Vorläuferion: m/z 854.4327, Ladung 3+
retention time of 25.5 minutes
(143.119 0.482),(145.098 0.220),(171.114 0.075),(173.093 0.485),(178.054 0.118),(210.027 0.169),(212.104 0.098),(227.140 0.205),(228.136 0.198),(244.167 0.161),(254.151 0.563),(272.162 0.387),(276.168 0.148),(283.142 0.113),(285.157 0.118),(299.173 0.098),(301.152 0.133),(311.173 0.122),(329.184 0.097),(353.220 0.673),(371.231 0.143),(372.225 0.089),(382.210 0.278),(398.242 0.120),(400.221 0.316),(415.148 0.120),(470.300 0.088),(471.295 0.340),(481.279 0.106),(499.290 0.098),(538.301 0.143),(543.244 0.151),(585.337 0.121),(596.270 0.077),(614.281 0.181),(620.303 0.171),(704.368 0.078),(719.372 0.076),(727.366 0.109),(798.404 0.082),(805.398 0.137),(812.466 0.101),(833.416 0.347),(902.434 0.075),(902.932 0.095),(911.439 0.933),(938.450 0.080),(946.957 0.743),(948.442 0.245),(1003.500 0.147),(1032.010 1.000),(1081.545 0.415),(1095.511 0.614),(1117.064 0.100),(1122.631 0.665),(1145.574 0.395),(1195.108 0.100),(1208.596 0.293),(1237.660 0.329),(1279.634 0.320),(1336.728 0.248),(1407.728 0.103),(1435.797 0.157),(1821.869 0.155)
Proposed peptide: TAVGAVGIAPDSDKAIFDNVNTETR
Confidence: very high, 99%
PTMs: none | Elemental formula: C109H177N31O40 | Error: -0.2 ppm | Intensity explained: 76% | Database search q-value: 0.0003 | Source protein: Glutamate synthase (NADPH) large chain (KsCSTR_24380, Q1Q3W5) | Measured neutral mass: 2560.276 Da | Cleavage: one end was not made by the enzyme | Stretches of unproven order: T1-A2, P10-D11, S12-D13, N21-E23, T24-R25
Assigned peaks: 1032.010 -> y19^2 | 911.439 -> y16^2 | 946.957 -> y17^2 | 1095.511 -> y9 | 254.151 -> b3-18 | 173.093 -> b2 | 143.119 -> int AV-28 | 1081.545 -> y20^2 | 1145.574 -> y22^2 | 272.162 -> b3 | 833.416 -> y7 | 471.295 -> a6 | 1279.634 -> y11 | 400.221 -> b5 | 1208.596 -> y10 | 382.210 -> b5-18 | 948.442 -> y8 | 145.098 -> a2 | 228.136 -> int AVG | 614.281 -> int PDSDKA | 620.303 -> y5 | 244.167 -> a3 | 1821.869 -> y16 | 543.244 -> int PDSDK | 276.168 -> y2 | 1003.500 -> y18^2 | 538.301 -> b7-18 | 805.398 -> y14^2 | 311.173 -> b4-18 | 415.148 -> int PDSD | 285.157 -> int GAVG | 481.279 -> b6-18 | 1407.728 -> y12 | 1195.108 -> y23^2 | 1117.064 -> y21^2 | 499.290 -> b6 | 299.173 -> int AVGA | 329.184 -> b4 | 902.932 -> y16-17^2 | 372.225 -> a5 | 938.450 -> y17-17^2 | 704.368 -> y12^2 | 719.372 -> y6 | 171.114 -> int AV | 902.434 -> y16-18^2

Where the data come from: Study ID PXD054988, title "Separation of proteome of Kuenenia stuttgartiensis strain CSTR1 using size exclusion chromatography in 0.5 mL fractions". Organism(s): Candidatus Kuenenia stuttgartensis. Protein digestion was performed with trypsin. Instrument: Orbitrap Fusion, HCD.